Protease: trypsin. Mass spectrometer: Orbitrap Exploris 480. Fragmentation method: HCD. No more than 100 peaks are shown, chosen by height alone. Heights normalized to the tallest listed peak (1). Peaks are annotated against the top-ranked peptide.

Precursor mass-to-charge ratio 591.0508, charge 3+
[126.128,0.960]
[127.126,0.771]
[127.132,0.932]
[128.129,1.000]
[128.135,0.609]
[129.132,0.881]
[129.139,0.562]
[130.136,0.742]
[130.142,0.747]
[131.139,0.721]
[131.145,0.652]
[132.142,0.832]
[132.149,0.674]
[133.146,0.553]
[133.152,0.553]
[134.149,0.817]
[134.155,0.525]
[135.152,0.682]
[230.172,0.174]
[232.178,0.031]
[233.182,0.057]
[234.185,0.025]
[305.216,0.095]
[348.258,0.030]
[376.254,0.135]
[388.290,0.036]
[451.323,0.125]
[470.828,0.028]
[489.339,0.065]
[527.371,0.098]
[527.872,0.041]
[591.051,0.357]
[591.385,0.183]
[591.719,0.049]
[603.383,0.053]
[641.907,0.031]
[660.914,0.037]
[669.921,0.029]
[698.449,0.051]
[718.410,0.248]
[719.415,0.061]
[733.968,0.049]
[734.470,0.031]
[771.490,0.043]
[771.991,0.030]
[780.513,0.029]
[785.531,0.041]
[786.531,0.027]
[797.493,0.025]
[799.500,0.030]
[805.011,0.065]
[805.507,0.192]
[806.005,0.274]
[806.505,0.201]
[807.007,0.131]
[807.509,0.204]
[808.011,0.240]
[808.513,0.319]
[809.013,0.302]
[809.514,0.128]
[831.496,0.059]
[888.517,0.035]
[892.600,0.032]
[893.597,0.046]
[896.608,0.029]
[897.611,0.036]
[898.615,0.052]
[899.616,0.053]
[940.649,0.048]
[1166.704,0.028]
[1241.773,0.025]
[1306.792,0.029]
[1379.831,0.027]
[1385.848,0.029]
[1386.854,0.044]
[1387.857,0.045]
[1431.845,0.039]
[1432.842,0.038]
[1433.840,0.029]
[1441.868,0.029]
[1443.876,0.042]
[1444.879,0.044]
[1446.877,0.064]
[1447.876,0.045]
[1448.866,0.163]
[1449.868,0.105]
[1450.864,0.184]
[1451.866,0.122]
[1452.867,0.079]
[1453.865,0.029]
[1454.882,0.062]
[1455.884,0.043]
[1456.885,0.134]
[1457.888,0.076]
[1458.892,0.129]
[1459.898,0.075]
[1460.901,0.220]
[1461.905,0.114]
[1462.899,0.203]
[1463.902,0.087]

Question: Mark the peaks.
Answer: 451.32 = y1, 940.65 = y3, 470.83 = y3²⁺, 527.37 = y4²⁺, 641.91 = y6²⁺, 698.45 = y7²⁺, 376.25 = b1, 489.34 = b2, 603.38 = b3, 718.41 = b4, 831.50 = b5, 888.52 = b6, 660.91 = b7²⁺, 348.26 = a1, 591.05 = p³⁺, 305.22 = tag ion, 126.13 = tag reporter, 127.13 = tag reporter, 127.13 = tag reporter, 128.13 = tag reporter, 128.14 = tag reporter, 129.13 = tag reporter, 129.14 = tag reporter, 130.14 = tag reporter, 130.14 = tag reporter, 131.14 = tag reporter, 131.15 = tag reporter, 132.14 = tag reporter, 132.15 = tag reporter, 133.15 = tag reporter, 133.15 = tag reporter, 134.15 = tag reporter, 134.16 = tag reporter, 135.15 = tag reporter, 527.87 = y4²⁺ isotope, 591.39 = p³⁺ isotope, 591.72 = p³⁺ 2nd isotope, 719.42 = b4 isotope

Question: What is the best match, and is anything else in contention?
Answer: [TMTpro]-ALNDLGK[TMTpro]K[TMTpro]
How sure: near certain, 99%

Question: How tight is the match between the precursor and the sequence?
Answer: That is an error of +6.8 ppm, since the calculated m/z is 591.0468.

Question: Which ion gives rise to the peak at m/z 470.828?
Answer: m/z 470.828, ion y3²⁺, the last 3 residues (GKK), charge 2+.

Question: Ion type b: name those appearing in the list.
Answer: b1, b2, b3, b4, b5, b6 and b7.

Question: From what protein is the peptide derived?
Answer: Heat shock 70 kDa protein 4L (Hspa4l, P48722), residues 701 to 708.